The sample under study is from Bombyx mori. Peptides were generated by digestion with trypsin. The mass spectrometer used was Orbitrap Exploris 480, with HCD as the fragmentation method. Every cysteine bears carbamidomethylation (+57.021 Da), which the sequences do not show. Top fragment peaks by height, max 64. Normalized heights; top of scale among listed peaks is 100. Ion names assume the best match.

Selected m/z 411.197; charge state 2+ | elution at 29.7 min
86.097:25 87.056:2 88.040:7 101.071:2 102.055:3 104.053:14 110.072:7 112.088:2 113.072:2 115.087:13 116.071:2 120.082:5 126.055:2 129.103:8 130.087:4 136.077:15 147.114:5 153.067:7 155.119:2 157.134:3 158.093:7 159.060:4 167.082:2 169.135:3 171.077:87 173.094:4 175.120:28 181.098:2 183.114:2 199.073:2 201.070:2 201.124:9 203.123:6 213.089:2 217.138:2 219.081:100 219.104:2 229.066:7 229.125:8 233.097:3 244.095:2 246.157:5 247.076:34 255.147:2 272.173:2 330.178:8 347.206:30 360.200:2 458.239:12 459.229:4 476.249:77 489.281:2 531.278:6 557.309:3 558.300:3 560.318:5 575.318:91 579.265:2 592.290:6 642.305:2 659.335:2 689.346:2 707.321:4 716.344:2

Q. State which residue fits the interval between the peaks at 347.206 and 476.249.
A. Difference 129.043, in line with glutamate (E) (residue mass 129.043).

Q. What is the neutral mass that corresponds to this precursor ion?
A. The calculation (m/z − 1.00728) × 2 returns 820.379 Da.

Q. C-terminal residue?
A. Arginine [R].

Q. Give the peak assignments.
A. 175.120: y1 +R | 246.157: y2 +A | 347.206: y3 +T | 476.249: y4 +E | 575.318: y5 +V | 247.076: b2 +DM | 158.093: y1-NH3 | 330.178: y3-NH3 | 458.239: y4-H2O | 557.309: y5-H2O | 229.066: b2-H2O | 88.040: a1 | 219.081: a2 | 173.094: internal-TA | 102.055: imm E | 104.053: imm M | 112.088: imm R-NH3

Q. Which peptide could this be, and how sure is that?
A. DMVETAR
Confidence: 0.99

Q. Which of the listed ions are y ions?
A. y1, y2, y3, y4 and y5.

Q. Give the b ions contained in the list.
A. b2.

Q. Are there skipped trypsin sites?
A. Count: 0.

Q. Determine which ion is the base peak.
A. m/z 219.081 is labelled a2, which refers to the first 2 residues (DM), charge 1+, minus CO.